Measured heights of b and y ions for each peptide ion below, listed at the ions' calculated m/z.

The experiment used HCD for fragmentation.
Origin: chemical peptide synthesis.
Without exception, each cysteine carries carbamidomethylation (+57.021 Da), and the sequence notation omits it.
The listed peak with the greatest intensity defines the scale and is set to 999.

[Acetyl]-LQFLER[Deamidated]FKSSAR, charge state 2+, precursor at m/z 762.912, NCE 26
284.160	759	b2
333.188	90	y3
420.220	529	y4
431.229	999	b3
544.313	480	b4
547.801	80	y9++
548.315	400	y5
621.336	390	y10++
673.356	130	b5
685.365	599	y11++
695.383	729	y6
852.469	390	y7
981.511	559	y8
1094.595	390	y9
1241.664	310	y10

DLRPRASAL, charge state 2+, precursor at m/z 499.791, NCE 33
132.102	40	y1
203.139	20	y2
229.118	20	b2
319.690	20	b5++
385.219	30	b3
385.735	170	y7++
398.725	10	b7++
434.243	20	b8++
442.277	999	y8++
614.362	160	y6

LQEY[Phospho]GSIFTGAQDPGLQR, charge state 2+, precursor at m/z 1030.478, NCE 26
175.119	90	y1
242.150	110	b2
303.178	40	y2
371.193	40	b3
570.336	999	y5
614.222	140	b4
671.244	20	b5
685.363	170	y6
758.276	110	b6
813.421	140	y7
871.360	130	b7
884.458	80	y8
909.907	160	y16++
941.480	370	y9
973.936	40	y17++
1042.528	450	y10
1119.476	40	b9
1176.497	30	b10
1189.596	689	y11
1247.534	40	b11
1302.680	130	y12
1389.712	40	y13
1446.734	120	y14
1490.620	140	b13

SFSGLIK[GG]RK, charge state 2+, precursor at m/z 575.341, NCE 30
147.113	70	y1
235.108	390	b2
303.214	90	y2
322.140	90	b3
329.722	20	y4++
379.161	60	b4
386.264	60	y5++
414.774	330	y6++
458.290	999	y7++
492.245	80	b5
502.288	30	b8++
531.825	320	y8++
545.352	310	y3
605.329	20	b6
658.436	420	y4
771.520	140	y5
828.541	430	y6
847.467	30	b7
915.573	989	y7
1003.568	50	b8

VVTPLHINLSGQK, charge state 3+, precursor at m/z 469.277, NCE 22
199.144	210	b2
300.192	30	b3
448.751	30	y8++
505.293	30	y9++
553.819	200	y10++
604.343	999	y11++
646.352	10	y6
653.878	100	y12++
759.436	10	y7